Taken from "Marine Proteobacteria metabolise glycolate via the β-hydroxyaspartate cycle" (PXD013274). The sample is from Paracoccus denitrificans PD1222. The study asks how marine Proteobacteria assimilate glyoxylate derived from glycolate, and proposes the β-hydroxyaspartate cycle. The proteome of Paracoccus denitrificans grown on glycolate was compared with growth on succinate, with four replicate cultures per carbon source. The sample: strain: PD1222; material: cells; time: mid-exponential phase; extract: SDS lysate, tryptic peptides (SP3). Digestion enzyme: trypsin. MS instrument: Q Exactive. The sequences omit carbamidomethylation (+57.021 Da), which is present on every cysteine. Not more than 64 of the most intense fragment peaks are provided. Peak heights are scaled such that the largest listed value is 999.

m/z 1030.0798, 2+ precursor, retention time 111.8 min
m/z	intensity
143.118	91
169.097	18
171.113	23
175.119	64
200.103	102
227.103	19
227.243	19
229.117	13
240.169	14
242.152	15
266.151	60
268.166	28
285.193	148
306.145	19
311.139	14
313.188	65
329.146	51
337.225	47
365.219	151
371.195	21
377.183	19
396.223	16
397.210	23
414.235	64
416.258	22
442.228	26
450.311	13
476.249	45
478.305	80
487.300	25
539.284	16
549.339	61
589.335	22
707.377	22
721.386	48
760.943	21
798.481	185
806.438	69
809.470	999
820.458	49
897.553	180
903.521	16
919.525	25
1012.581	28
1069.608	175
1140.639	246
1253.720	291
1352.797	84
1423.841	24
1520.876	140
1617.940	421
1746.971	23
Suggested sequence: AAGIEPPAVLAGDVPTLAQLR
Posterior probability: 99%
Chemical formula: C92H155N25O28
Calculated monoisotopic mass: 2058.1473 Da
Error: -1.1 ppm
Matched intensity: 91%
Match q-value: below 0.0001
Organism: Paracoccus denitrificans
Measured neutral mass: 2058.145 Da
Order not shown by the fragments: A1-G3, P15-L17, Q19-L20
Peak annotations:
143.118	91	internal-GI-CO
169.097	18	internal-PA
171.113	23	internal-GI
175.119	64	y1
200.103	102	b3
227.103	19	internal-EP
227.243	19	?
229.117	13	?
240.169	14	?
242.152	15	internal-QL
266.151	60	internal-PPA
268.166	28	internal-PAV
285.193	148	a4
306.145	19	?
311.139	14	?
313.188	65	b4
329.146	51	?
337.225	47	?
365.219	151	internal-PPAV
371.195	21	internal-AGIE
377.183	19	?
396.223	16	?
397.210	23	internal-GIEP
414.235	64	a5
416.258	22	y3
442.228	26	b5
450.311	13	?
476.249	45	?
478.305	80	internal-PPAVL
487.300	25	y4
539.284	16	b6
549.339	61	internal-PPAVLA
589.335	22	?
707.377	22	b8
721.386	48	?
760.943	21	y15(2+)
798.481	185	y7
806.438	69	b9
809.470	999	y16(2+)
820.458	49	?
897.553	180	y8
903.521	16	?
919.525	25	b10
1012.581	28	y9
1069.608	175	y10
1140.639	246	y11
1253.720	291	y12
1352.797	84	y13
1423.841	24	y14
1520.876	140	y15
1617.940	421	y16
1746.971	23	y17